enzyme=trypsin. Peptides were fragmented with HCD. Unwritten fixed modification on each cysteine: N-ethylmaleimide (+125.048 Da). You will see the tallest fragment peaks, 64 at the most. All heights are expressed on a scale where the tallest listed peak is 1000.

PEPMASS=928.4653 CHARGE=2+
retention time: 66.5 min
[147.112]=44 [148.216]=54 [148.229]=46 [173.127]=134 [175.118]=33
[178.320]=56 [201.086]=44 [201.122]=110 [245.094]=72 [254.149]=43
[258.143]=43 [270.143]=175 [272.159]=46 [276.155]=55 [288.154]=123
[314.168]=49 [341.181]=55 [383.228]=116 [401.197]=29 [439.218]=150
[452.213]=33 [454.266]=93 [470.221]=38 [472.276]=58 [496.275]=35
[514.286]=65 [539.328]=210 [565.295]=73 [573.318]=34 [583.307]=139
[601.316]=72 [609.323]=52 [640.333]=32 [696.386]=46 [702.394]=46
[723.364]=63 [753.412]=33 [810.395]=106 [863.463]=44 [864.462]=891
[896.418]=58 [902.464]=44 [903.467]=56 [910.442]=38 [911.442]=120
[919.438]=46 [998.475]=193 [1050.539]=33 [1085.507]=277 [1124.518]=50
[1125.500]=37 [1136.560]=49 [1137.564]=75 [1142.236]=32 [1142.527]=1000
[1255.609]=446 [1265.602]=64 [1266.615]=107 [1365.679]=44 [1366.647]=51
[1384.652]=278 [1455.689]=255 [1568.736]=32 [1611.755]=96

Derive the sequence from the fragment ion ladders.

Precursor record: m/z 928.4653 | charge 2+ | neutral mass 1854.916 Da.

y-ion series, C-terminus onward, starting at 19.018 (water plus a proton):
y1 147.112: +128.094 = K
y2 276.155: +129.043 = E
y3 439.218: +163.063 = Y
y5 609.323: +170.105 = tentatively A + V, or G + L/I, order unknown
y6 723.364: +114.041 = N
y7 810.395: +87.031 = S
y8 911.442: +101.047 = T
y9 998.475: +87.033 = S
y10 1085.507: +87.032 = S
y11 1142.527: +57.020 = G
y12 1255.609: +113.082 = L/I
y13 1384.652: +129.043 = E
y14 1455.689: +71.037 = A
The last y ion falls 400.23 short of MH+, which corresponds to residues not identified by this step

The b series goes from the N-terminus, and its starting value is a proton (1.007):
b2 201.122: +200.115 = tentatively L/I + S, or T + V, order unknown
b3 288.154: +87.032 = S
b5 472.276: +184.122 = tentatively A + L/I, order unknown
b6 601.316: +129.040 = E

b 288.154 plus y 1455.689 differs from the neutral mass plus two protons by 113.09 = L/I

Putting the steps together: [200.115 Da]SLAELGSSTSN[170.105 Da]YEK. This is not a full sequence. L is written for L/I.

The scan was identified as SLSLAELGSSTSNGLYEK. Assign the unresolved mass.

- SL: calculated 200.116, observed 200.115
- GL: calculated 170.106, observed 170.105
The peptide's calculated mass is 1854.921 Da.

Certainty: confident, 99%
Identified fragments: 1142.527: y11+, 1255.609: y12+, 1384.652: y13+, 1085.507: y10+, 1455.689: y14+, 998.475: y9+, 270.143: b3-H2O+, 439.218: y3+, 583.307: b6-H2O+, 173.127: a2+, 288.154: b3+, 911.442: y8+, 383.228: b4-H2O+, 201.122: b2+, 810.395: y7+, 454.266: b5-H2O+, 601.316: b6+, 723.364: y6+, 472.276: b5+, 276.155: y2+, 609.323: y5+, 1366.647: y13-H2O+, 1124.518: y11-H2O+, 314.168: int. LAE, 272.159: int. SLA, 696.386: b7-H2O+, 201.086: int. AE, 147.112: y1+, 258.143: y2-H2O+, 254.149: int. SLA-H2O, 1125.500: y11-NH3+, 573.318: a6+, 753.412: b8-H2O+